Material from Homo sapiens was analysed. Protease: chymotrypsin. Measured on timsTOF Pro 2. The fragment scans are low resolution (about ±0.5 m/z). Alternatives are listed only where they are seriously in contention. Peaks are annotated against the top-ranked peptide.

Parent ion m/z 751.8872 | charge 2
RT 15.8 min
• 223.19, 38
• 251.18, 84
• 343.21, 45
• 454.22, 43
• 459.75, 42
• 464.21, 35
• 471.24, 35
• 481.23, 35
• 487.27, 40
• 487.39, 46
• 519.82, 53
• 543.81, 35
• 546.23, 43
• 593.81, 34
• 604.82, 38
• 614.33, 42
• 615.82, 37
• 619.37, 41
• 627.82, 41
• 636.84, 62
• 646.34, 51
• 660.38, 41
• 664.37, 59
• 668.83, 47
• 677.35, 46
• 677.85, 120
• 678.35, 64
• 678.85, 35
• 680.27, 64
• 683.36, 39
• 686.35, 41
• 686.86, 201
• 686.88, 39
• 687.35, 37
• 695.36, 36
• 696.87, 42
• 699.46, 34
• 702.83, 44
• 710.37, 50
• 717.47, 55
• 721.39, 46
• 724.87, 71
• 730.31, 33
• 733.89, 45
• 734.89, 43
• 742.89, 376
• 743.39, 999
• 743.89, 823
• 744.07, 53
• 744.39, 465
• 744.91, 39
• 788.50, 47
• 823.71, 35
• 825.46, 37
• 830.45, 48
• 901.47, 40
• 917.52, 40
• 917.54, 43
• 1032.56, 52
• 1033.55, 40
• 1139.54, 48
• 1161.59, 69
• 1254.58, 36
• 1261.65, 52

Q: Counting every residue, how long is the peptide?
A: Length: 13 residues.

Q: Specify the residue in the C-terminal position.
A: L/I, leucine or isoleucine.

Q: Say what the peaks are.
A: 487.39 is y4; 717.47 is y6; 788.50 is y7; 917.54 is y8; 1032.56 is y9; 1161.59 is y10; 471.24 is b4; 699.46 is y6-H2O; 454.22 is b4-NH3; 1254.58 is b11-H2O; 742.89 is p-H2O++; 1033.55 is y9 iso1

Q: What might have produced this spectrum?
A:
  QNVEDEAETKKVL (0.99)